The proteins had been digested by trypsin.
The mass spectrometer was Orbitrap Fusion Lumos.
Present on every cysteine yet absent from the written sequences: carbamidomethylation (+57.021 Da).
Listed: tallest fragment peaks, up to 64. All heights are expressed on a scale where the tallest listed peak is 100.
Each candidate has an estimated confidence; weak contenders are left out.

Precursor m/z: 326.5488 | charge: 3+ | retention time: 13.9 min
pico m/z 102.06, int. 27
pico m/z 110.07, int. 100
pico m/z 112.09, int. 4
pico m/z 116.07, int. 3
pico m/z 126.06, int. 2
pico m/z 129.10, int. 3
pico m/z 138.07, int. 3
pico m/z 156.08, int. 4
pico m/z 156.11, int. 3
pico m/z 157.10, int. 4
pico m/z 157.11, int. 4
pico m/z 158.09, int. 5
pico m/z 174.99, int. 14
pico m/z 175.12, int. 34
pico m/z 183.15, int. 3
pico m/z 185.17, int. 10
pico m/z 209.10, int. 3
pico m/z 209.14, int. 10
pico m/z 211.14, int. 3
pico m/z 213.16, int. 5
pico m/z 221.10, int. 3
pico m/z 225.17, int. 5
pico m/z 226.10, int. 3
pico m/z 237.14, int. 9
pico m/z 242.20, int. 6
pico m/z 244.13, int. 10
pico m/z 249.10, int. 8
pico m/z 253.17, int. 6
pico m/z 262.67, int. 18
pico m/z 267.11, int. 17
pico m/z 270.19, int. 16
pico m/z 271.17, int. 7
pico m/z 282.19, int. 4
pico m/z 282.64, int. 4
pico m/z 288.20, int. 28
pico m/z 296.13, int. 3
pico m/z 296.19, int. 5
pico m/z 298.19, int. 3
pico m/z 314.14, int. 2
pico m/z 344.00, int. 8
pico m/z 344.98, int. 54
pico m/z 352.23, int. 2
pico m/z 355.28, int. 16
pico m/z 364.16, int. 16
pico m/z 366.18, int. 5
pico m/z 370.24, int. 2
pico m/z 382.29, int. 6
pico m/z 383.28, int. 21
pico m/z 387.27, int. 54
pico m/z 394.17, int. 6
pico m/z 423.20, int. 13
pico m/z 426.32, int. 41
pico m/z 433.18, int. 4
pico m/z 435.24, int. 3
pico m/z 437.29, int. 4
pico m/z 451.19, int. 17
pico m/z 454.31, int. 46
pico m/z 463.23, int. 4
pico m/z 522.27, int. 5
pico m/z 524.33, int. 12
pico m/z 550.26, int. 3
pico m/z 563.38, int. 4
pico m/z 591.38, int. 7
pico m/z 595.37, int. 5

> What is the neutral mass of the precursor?
976.625 Da = 3 × (m/z − 1.00728).

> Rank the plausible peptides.
RLIAHVIR (99%)

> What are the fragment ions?
immonium H 110.07
immonium R-17 112.09
y1-18 157.11
y1-17 158.09
y1 175.12
int. VI-28 185.17
int. AH 209.10
int. HV-28 209.14
int. VI 213.16
int. HV 237.14
a2 242.20
b2-17 253.17
y4^2+ 262.67
b2 270.19
y2-17 271.17
y2 288.20
b5^2+ 296.19
y5^2+ 298.19
a3 355.28
y3-17 370.24
b3 383.28
y3 387.27
a4 426.32
b4-17 437.29
b4 454.31
y4 524.33
a5 563.38
b5 591.38
y5 595.37

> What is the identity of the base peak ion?
m/z 110.07 = immonium H; the immonium ion of histidine.